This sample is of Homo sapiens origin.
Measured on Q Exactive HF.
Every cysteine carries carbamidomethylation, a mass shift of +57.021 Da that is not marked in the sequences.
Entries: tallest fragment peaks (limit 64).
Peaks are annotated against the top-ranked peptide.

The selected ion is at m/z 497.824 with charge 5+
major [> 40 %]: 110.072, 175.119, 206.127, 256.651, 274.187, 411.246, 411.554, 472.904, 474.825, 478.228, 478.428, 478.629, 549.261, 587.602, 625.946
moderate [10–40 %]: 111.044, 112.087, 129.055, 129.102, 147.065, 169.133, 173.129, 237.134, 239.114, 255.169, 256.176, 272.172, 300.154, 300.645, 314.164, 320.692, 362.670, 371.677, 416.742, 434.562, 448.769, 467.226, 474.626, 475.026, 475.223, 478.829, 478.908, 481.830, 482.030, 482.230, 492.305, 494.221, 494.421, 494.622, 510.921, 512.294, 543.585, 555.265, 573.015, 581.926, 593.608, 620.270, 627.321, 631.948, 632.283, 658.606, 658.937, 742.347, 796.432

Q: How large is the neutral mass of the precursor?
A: Computed: 2484.084 Da. Method: (m/z − 1.00728) × 5.

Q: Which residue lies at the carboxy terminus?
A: R (arginine).

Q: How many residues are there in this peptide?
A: The peptide has 20 residues.

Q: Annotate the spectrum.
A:
110.072: imm H
112.087: imm R-NH3
175.119: y1
206.127: y3++
237.134: int. HV
239.114: int. TH
255.169: b4++
256.176: b2
256.651: y4++
274.187: y2
314.164: y5++
362.670: y6-H2O++
371.677: y6++
411.246: y3
411.554: b10+++
416.742: b7++
478.228: p-H3PO4^5
478.428: p-H3PO4^5 13C
478.629: p-H3PO4^5 13C2
478.829: p-H3PO4^5 13C3
492.305: b4-NH3
494.221: p-H2O^5
494.421: p-NH3^5
494.622: p-NH3^5 13C
512.294: y4
627.321: y5
658.606: b16+++
658.937: b16+++ 13C
742.347: y6

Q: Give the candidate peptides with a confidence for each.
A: RVPRPPEREDS[Phospho]DNDDDTHVR
Probability correct: 99%

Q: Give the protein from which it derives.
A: Insulin receptor substrate 4 (IRS4, O14654), residues 1221 to 1240.